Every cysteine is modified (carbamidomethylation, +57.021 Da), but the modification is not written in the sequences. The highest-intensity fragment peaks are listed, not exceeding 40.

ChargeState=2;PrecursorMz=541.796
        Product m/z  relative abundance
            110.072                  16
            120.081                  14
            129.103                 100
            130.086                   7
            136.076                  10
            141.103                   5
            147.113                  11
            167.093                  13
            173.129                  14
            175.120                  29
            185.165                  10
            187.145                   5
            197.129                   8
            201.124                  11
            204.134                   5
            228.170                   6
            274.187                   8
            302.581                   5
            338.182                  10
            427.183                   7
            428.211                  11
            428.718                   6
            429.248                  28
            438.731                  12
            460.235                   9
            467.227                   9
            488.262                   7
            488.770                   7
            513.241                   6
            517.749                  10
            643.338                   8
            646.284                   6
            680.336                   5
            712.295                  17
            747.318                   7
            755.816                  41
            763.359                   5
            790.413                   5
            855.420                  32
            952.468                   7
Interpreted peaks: y1 +K = 147.113 | y4 +PNA = 429.248 | y6 +VD = 643.338 | y8 +PD = 855.420 | y8^2+ = 428.211 | b2 +KV = 228.170 | y1-18 = 129.103 | y1-17 = 130.086 | y2-17 = 201.124 | b9-17^2+ = 460.235 | int(PDVD) = 427.183
Interpretation: KVPDVDPNAK
Conf.: fairly confident, 90%
Modified residues: none | Calculated monoisotopic mass: 1081.5768 Da | From protein: Coatomer subunit alpha (GEV33_004051, A0A8J6LGN7) | Residues: 747-756 | Species: Tenebrio molitor | Precursor neutral mass: 1081.577 Da

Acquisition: The specimen is from Tenebrio molitor. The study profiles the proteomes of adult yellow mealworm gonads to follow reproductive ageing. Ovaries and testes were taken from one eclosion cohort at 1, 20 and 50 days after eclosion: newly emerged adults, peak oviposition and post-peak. Conditions of this sample: material: ovary; time: 1 days post-eclosion. Proteins were digested with trypsin. The instrument was Q Exactive HF, and the fragmentation method was HCD.